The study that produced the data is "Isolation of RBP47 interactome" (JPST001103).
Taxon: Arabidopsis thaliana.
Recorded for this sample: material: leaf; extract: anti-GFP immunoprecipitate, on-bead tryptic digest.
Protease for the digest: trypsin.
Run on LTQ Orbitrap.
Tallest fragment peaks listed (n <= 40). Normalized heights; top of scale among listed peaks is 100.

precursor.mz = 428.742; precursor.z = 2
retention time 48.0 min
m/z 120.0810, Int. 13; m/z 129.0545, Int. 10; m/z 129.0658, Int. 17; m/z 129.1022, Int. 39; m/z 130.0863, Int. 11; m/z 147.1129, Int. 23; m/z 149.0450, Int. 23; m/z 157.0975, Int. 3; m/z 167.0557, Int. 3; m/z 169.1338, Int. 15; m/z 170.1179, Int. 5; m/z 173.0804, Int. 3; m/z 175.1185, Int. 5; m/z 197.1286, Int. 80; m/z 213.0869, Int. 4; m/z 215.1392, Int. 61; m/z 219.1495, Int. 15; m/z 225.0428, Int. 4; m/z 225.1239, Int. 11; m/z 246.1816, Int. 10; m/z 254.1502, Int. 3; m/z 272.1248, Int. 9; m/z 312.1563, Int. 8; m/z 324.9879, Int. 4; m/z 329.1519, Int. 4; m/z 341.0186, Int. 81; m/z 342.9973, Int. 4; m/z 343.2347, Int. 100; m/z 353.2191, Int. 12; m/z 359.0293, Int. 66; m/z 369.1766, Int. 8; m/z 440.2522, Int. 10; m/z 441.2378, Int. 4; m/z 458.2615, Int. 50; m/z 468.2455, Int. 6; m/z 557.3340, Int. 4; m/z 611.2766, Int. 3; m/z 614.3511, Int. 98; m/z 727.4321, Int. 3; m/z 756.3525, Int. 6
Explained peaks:
* 129.1022 = y1-H2O
* 130.0863 = y1-NH3
* 147.1129 = y1
* 157.0975 = int. GV
* 169.1338 = int. PV-CO
* 197.1286 = int. PV
* 213.0869 = int. DP
* 215.1392 = a2
* 225.1239 = b2-H2O
* 246.1816 = y2
* 272.1248 = int. GVD
* 312.1563 = int. VDP
* 343.2347 = y3
* 369.1766 = int. GVDP
* 440.2522 = y4-H2O
* 441.2378 = y4-NH3
* 458.2615 = y4
* 557.3340 = y5
* 614.3511 = y6
* 727.4321 = y7
Top hit: EIGVDPVK
Reliability: 99%
Molecular formula: C38H65N9O13 | Intensity explained: 66% | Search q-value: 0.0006 | Measured neutral mass: 855.469 Da | Residues whose order the peaks leave open: none